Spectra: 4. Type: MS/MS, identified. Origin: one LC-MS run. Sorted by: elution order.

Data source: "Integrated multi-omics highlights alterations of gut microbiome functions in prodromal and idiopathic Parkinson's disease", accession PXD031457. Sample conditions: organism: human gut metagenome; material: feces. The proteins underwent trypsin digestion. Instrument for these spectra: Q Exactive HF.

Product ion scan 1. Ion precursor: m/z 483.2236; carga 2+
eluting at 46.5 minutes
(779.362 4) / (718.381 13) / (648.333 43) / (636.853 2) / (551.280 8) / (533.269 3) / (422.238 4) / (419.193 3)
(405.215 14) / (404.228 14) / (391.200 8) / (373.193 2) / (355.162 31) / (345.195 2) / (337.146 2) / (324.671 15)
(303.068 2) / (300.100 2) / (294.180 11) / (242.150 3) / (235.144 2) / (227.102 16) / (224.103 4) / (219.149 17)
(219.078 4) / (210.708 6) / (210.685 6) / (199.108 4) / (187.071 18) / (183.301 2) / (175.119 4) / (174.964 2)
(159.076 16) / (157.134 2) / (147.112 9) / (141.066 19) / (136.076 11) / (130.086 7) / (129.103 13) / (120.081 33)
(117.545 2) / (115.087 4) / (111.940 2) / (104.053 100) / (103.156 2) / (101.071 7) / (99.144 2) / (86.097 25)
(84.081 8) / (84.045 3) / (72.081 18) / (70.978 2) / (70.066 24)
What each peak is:
147.112  y1+
294.180  y2+
422.238  y3+
551.280  y4+
648.333  y5+
324.671  y5++
187.071  b2+
129.103  y1-H2O+
130.086  y1-NH3+
404.228  y3-H2O+
405.215  y3-NH3+
533.269  y4-H2O+
300.100  b3-H2O+
159.076  a2+
199.108  PE-CO internal
227.102  PE internal
337.146  PEQ-H2O internal
355.162  PEQ internal
70.066  immonium P
84.045  immonium E-H2O
84.081  immonium K-NH3
101.071  immonium Q
104.053  immonium M
120.081  immonium F
Top candidate: ADMPEQFK
Est. probability: 99%
PTMs: none; Precursor error: +0.2 ppm; Cleavages seen: 6 of 7; Residues the ladder does not order: A1-D2

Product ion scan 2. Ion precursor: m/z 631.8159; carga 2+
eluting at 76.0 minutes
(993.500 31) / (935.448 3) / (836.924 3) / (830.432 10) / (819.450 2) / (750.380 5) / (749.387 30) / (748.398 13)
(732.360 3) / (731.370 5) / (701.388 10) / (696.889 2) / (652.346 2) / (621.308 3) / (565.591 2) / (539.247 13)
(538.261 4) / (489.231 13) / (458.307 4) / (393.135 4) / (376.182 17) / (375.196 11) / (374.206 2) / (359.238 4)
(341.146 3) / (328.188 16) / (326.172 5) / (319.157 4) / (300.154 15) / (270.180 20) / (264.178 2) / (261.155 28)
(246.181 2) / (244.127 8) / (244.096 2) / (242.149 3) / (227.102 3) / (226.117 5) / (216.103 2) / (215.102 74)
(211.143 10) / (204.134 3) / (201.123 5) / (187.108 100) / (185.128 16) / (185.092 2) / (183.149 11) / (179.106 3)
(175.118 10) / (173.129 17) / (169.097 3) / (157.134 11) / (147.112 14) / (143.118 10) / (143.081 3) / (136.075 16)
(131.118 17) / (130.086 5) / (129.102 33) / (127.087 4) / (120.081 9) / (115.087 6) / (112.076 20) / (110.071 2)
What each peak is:
147.112  y1+
261.155  y2+
376.182  y3+
539.247  y4+
749.387  y6+
375.196  y6++
935.448  y8+
215.102  b2+
328.188  b3+
129.102  y1-H2O+
130.086  y1-NH3+
244.127  y2-NH3+
732.360  y6-NH3+
187.108  a2+
157.134  LA-CO internal
183.149  PL-CO internal
185.128  LA internal
211.143  PL internal
300.154  LAD internal
326.172  DPL internal
374.206  PLY internal
393.135  YN[+0.9840]N internal
489.231  DPLY internal
136.075  immonium Y
216.103  b2+ M+1
750.380  y6+ M+1
Top candidate: DVLADPLYN[+0.9840]NK
Est. probability: 95%
PTMs: deamidation on N9; Precursor error: -1.4 ppm; Cleavages seen: 7 of 10; Residues the ladder does not order: D1-V2, A4-D5, P6-L7

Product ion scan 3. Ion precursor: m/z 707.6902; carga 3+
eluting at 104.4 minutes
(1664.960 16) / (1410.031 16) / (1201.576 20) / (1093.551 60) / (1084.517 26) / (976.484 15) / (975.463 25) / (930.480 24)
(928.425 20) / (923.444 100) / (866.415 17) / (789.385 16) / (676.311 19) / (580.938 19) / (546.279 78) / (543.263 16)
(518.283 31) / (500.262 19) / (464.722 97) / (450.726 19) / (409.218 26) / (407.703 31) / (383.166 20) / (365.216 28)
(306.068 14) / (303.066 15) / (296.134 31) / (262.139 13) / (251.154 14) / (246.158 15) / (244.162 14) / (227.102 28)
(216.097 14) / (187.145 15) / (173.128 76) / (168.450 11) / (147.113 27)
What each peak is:
147.113  y1+
365.216  y3+
866.415  y8+
923.444  y9+
1093.551  y11+
296.134  b3+
409.218  b4+
546.279  b5+
407.703  b8++
928.425  b9+
464.722  b9++
1084.517  b11+
518.283  a5+
251.154  HI internal
383.166  PGNN internal
Top candidate: GTHIHPGNNVGIGGDDTLFAK selected as M+1
Est. probability: 99%
PTMs: none; Cleavages seen: 11 of 20; Residues the ladder does not order: G1-H3, P6-N8, G14-L18, F19-A20

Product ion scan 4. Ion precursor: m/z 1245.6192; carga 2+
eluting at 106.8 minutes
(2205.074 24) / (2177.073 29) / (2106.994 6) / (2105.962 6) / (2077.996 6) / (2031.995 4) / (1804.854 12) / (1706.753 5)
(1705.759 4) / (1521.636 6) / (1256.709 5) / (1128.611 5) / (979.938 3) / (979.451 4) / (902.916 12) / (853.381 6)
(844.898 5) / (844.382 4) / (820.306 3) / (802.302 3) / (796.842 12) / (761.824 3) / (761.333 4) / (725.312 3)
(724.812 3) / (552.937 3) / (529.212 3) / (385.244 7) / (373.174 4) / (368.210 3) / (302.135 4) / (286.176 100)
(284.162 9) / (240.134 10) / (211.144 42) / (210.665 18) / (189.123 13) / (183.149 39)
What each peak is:
189.123  y2+
286.176  y3+
385.244  y4+
373.174  b4+
1521.636  b16+
796.842  b17++
1705.759  b18+
853.381  b18++
902.916  b19++
2205.074  b23+
240.134  b3-H2O+
844.382  b18-H2O++
2177.073  a23+
183.149  PL-CO internal
211.144  PL internal
302.135  SVD internal
1706.753  b18+ M+1
Top candidate: ASVDSGSSEEQGGSSRALVSTLVPLG
Est. probability: 90%
PTMs: none; Precursor error: -0.3 ppm; Cleavages seen: 8 of 25; Residues the ladder does not order: A1-D4, S5-R16, S20-L22, L25-G26